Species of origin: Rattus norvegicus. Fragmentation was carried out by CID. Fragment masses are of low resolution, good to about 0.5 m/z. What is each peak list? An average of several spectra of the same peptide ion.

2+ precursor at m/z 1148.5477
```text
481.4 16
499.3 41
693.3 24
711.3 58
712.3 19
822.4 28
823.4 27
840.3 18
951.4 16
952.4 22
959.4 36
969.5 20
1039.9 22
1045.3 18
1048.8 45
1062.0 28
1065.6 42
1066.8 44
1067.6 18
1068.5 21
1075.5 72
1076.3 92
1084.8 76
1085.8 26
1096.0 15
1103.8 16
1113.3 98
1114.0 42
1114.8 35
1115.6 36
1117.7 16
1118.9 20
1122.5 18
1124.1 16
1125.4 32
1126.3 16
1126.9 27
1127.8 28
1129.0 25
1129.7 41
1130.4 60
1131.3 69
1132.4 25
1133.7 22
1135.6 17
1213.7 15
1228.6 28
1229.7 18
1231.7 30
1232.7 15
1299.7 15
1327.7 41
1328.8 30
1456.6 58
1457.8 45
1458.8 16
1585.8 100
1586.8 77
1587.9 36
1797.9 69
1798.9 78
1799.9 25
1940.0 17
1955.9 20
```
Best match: AERPSFYTIYVEEPDSAGHK, confident, 99%
Mods: none | Molecular formula: C103H150N26O34 | Monoisotopic mass: 2295.0808 Da | Bonds covered: 11 of 19 | Source protein: Ectonucleotide pyrophosphatase/phosphodiesterase family member 3 (Enpp3, P97675) | Residues whose order the peaks leave open: P4-I9, P14-D15, S16-A17, G18-H19
Marked peaks:
```text
481.4 16 [?]
499.3 41 [y5]
693.3 24 [y7-H2O]
711.3 58 [y7]
712.3 19 [y7 isotope]
822.4 28 [y8-H2O]
823.4 27 [?]
840.3 18 [y8]
951.4 16 [y9-H2O]
952.4 22 [b8 or y9-NH3]
959.4 36 [?]
969.5 20 [y9]
1039.9 22 [?]
1045.3 18 [?]
1048.8 45 [y18^2]
1062.0 28 [?]
1065.6 42 [b9]
1066.8 44 [?]
1067.6 18 [?]
1068.5 21 [y10]
1075.5 72 [b19^2]
1076.3 92 [?]
1084.8 76 [?]
1085.8 26 [?]
1096.0 15 [?]
1103.8 16 [?]
1113.3 98 [y19^2]
1114.0 42 [?]
1114.8 35 [?]
1115.6 36 [?]
1117.7 16 [?]
1118.9 20 [?]
1122.5 18 [?]
1124.1 16 [?]
1125.4 32 [?]
1126.3 16 [?]
1126.9 27 [?]
1127.8 28 [?]
1129.0 25 [?]
1129.7 41 [?]
1130.4 60 [?]
1131.3 69 [?]
1132.4 25 [?]
1133.7 22 [?]
1135.6 17 [?]
1213.7 15 [?]
1228.6 28 [b10]
1229.7 18 [b10 isotope]
1231.7 30 [y11]
1232.7 15 [y11 isotope]
1299.7 15 [a11]
1327.7 41 [b11]
1328.8 30 [b11 isotope]
1456.6 58 [b12]
1457.8 45 [?]
1458.8 16 [?]
1585.8 100 [b13]
1586.8 77 [b13 isotope]
1587.9 36 [?]
1797.9 69 [b15]
1798.9 78 [b15 isotope]
1799.9 25 [?]
1940.0 17 [y17]
1955.9 20 [b17]
```